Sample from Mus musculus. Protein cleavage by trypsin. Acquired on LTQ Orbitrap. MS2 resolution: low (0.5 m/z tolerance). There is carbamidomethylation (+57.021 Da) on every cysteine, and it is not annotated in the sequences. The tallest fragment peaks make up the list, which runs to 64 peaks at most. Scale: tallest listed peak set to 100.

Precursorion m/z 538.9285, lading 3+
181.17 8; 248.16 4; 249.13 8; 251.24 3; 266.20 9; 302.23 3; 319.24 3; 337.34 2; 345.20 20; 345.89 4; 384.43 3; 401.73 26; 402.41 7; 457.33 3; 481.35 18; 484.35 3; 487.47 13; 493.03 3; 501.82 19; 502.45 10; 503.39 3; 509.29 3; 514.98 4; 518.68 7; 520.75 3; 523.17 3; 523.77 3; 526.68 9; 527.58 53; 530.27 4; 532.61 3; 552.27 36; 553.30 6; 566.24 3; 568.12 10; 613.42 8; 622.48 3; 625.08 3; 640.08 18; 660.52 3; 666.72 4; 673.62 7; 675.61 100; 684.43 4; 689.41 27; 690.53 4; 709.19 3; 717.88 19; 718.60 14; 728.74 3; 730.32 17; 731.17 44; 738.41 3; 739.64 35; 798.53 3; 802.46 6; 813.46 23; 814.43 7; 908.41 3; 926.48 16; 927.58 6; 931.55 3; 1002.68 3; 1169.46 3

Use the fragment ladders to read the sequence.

The precursor appears at m/z 538.9285 with charge 3+; its neutral mass is 1613.764 Da.

y ladder as read from the C-terminus, with water plus a proton (19.018) as the base:
y ion 181.17: +162.15 = residues not identified by this step
y ion 481.35: +300.18 = perhaps H + Y, or N + W (order unknown)
y ion 552.27: +70.92 = A
y ion 689.41: +137.14 = H
y ion 802.46: +113.05 = L/I
y ion 931.55: +129.09 = E
y ion 1002.68: +71.13 = A
Beyond the last y ion, up to the whole peptide (MH+): 612.09 = residues not identified by this step

The b ions, taken from the N-terminus, build up from a proton (1.007):
b2 266.20: +265.19 = perhaps H + K/Q (order unknown)
b3 337.34: +71.14 = A
b4 484.35: +147.01 = F
b5 613.42: +129.07 = E
b6 684.43: +71.01 = A
b7 813.46: +129.03 = E
b8 926.48: +113.02 = L/I

What the steps support is (265.19 Da)AFEAELHA(300.18 Da)(162.15 Da); they leave the rest open. L = Leu or Ile.

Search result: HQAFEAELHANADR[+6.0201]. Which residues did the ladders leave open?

265.19: HQ, 265.117 by calculation
300.18: NAD, 300.107 by calculation
162.15: R[+6.0201], 162.121 by calculation
Whole peptide: calculated 1613.764 Da, measured 1613.764.

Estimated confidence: almost certain
Marked peaks:
ion	m/z
y1	181.17
b2-18	248.16
b2-17	249.13
b2	266.20
b3-18	319.24
b3	337.34
y6^2+	345.20
y7^2+	401.73
y4	481.35
b4	484.35
y13-18^3+	487.47
y9^2+	501.82
y5	552.27
y5 M+1	553.30
b10^2+	568.12
b5	613.42
b11^2+	625.08
y11^2+	640.08
b12^2+	660.52
y12^2+	675.61
b6	684.43
y6	689.41
y6 M+1	690.53
b13^2+	717.88
y13^2+	739.64
y7	802.46
b7	813.46
b7 M+1	814.43
b8	926.48
b8 M+1	927.58
y8	931.55
y9	1002.68